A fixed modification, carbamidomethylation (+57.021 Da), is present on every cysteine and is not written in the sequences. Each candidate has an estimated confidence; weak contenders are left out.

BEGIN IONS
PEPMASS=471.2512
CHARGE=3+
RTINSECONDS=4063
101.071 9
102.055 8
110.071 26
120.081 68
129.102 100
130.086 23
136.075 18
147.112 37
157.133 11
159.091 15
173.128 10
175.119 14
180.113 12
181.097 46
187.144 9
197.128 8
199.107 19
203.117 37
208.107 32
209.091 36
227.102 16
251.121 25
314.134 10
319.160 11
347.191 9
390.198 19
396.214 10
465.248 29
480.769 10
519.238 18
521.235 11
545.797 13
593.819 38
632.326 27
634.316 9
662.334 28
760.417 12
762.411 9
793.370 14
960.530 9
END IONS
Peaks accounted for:
- y1+ +K, 147.112
- y3+ +GD, 319.160
- y4+ +A, 390.198
- y5+ +E, 519.238
- y6+ +L, 632.326
- y7+ +K, 760.417
- y9+ +SL, 960.530
- y9++, 480.769
- y11++ +PE, 593.819
- y11+++, 396.214
- y1-H2O+, 129.102
- y1-NH3+, 130.086
- y5-H2O++, 251.121
- b2-H2O+, 208.107
- b2-NH3+, 209.091
- b5-H2O+, 521.235
- b6-H2O+, 634.316
- b7-H2O+, 762.411
- a1+, 101.071
- prec-H2O+++, 465.248
- internal-PE-CO, 199.107
- internal-PE, 227.102
- internal-PES, 314.134
- immonium E, 102.055
Rank 1: QPPESLKLEAGDK (99%)
Intensity explained: 61%
Bond coverage: 8 of 12
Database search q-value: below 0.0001
Precursor neutral mass: 1410.732 Da

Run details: The study covers Homo sapiens and Mus musculus. Isolated mitochondria lysed in 4% SDS Tris buffer; 15 µg protein run on SDS-PAGE, whole lane excised, in-gel trypsin digestion, C18 desalting; LC-MS/MS on Q Exactive. Sample conditions: material: heart; time: adult (90 days); extract: mitochondria-enriched protein extract. Digestion was done with trypsin. MS used: Q Exactive.